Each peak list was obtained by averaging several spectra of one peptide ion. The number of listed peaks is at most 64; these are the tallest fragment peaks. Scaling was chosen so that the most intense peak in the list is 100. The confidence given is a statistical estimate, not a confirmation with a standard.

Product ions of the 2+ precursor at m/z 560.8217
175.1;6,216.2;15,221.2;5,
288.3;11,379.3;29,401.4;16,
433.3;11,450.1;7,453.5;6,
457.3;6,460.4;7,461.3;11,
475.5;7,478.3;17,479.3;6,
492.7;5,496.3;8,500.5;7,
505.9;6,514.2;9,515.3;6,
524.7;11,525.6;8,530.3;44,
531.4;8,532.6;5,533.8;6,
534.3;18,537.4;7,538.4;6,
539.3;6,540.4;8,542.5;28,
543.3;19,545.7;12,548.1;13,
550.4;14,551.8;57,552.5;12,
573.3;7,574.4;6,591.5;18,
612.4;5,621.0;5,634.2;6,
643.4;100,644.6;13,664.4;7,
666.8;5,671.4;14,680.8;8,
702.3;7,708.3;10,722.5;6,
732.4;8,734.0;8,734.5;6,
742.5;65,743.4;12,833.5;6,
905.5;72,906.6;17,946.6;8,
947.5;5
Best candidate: TNYVLELLR [0.99]
PTMs: none
Formula: C51H85N13O15
Theoretical neutral mass: 1119.6288 Da
Intensity explained: 62%
Protein match: Protein kinase domain-containing protein ppk32 (ppk32, Q9P7X5)
Location: 71-79
Order not shown by the fragments: T1-N2
Identified fragments:
ion	m/z
y1	175.1
b2	216.2
y2	288.3
b3	379.3
y3	401.4
y7++	453.5
b4-H2O	460.4
b4-NH3	461.3
b4	478.3
b4 M+1	479.3
y4	530.3
y4 M+1	531.4
prec-H2O++	551.8
b5-H2O	573.3
b5	591.5
y5	643.4
y5 M+1	644.6
b6-H2O	702.3
y6	742.5
y6 M+1	743.4
b7	833.5
y7	905.5
y7 M+1	906.6
b8	946.6
b8 M+1	947.5

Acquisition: Sample: Schizosaccharomyces pombe. Dissociation method: CID. The fragment scans are low resolution (about ±0.5 m/z).